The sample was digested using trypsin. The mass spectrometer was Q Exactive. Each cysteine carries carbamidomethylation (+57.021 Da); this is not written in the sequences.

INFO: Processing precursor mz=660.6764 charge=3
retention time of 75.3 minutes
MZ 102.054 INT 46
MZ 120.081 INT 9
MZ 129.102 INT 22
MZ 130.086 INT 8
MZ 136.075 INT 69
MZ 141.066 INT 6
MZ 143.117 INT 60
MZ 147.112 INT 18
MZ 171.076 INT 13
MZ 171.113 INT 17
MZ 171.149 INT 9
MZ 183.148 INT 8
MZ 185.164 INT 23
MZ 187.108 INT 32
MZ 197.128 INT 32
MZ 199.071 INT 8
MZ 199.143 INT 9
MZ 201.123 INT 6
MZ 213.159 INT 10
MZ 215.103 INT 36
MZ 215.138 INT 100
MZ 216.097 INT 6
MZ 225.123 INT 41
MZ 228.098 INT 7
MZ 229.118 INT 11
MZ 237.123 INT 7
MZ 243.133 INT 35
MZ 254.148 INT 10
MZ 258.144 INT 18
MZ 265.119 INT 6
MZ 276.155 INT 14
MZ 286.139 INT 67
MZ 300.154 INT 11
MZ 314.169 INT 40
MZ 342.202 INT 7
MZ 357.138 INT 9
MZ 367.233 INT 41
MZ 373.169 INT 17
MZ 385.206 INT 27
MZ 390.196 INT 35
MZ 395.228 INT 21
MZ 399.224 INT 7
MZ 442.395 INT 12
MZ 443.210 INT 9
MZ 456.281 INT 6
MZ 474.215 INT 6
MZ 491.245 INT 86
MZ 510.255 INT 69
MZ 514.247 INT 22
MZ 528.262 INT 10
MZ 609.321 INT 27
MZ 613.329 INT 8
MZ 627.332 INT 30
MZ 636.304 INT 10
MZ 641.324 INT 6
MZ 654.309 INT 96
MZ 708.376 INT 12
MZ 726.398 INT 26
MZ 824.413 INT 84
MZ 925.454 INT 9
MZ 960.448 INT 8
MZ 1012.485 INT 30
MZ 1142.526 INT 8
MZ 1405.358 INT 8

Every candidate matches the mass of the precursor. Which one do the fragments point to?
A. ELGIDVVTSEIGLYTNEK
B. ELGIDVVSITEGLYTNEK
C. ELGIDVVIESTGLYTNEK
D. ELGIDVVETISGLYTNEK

The answer is C.

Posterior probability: 0.99
Labelled peaks: 215.138 a2 | 654.309 y5 | 491.245 y4 | 824.413 y7 | 136.075 Imm-Y | 510.255 b5-H2O | 286.139 int GID | 143.117 int LG-CO | 102.054 a1 | 225.123 b2-H2O | 314.169 int DVV | 215.103 int DV | 390.196 y3 | 243.133 b2 | 187.108 int DV-CO | 627.332 b6 | 1012.485 y9 | 609.321 b6-H2O | 385.206 int GIDV | 726.398 b7 | 185.164 int VI-CO | 129.102 y1-H2O | 395.228 b4-H2O | 258.144 y2-H2O | 147.112 y1 | 171.113 int LG | 373.169 y3-NH3 | 276.155 y2 | 229.118 int ID | 300.154 b3 | 213.159 int VI | 636.304 y5-H2O | 528.262 b5 | 171.149 int VV-CO | 199.143 int VV | 925.454 y8 | 130.086 y1-NH3 | 342.202 int VIE | 237.123 y4-H2O++ | 399.224 int LGID | 201.123 int ID-CO | 474.215 y4-NH3 | 216.097 int TN | 265.119 int YT